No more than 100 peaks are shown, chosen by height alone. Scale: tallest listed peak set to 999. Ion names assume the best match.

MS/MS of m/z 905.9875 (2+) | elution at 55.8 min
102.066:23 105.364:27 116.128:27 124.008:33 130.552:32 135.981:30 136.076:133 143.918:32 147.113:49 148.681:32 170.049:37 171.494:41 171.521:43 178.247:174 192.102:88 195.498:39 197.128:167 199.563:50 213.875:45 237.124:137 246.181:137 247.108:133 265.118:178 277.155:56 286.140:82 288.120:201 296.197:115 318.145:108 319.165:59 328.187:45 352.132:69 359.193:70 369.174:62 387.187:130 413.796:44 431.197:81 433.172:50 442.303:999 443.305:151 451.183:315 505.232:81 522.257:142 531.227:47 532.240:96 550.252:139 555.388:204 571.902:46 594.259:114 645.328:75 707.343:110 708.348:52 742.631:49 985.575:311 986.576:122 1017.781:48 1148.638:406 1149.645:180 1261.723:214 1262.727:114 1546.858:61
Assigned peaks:
- y1 +K, 147.113
- y2 +V, 246.181
- y4 +PV, 442.303
- y5 +L, 555.388
- y9, 985.575
- y10 +Y, 1148.638
- y11 +I, 1261.723
- y14 +ADV, 1546.858
- b2 +YT, 265.118
- b4 +AD, 451.183
- b5 +V, 550.252
- b2-H2O, 247.108
- b3-H2O, 318.145
- b4-H2O, 433.172
- b5-H2O, 532.240
- b6-H2O, 645.328
- a2, 237.124
- a5, 522.257
- internal PV, 197.128
- internal IY, 277.155
- internal ADV, 286.140
- internal TAD, 288.120
- internal PVV, 296.197
- internal DVI, 328.187
- internal YGM, 352.132
- internal TADV, 387.187
- internal GMLE, 431.197
- imm(Y), 136.076
- y4 isotope, 443.305
- y9 isotope, 986.576
- y10 isotope, 1149.645
- y11 isotope, 1262.727
Call: YTADVIYGMLELPVVK (prob. 0.50); or YTADVIYGMLEIPVVK (prob. 0.50)
Observed mass: 1809.960 Da

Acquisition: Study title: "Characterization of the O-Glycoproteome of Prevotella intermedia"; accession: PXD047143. This sample is of Prevotella intermedia ATCC 25611 = DSM 20706 origin. The sample: strain: ATCC 25611. enzyme=trypsin. Spectra were acquired on Orbitrap Fusion Lumos.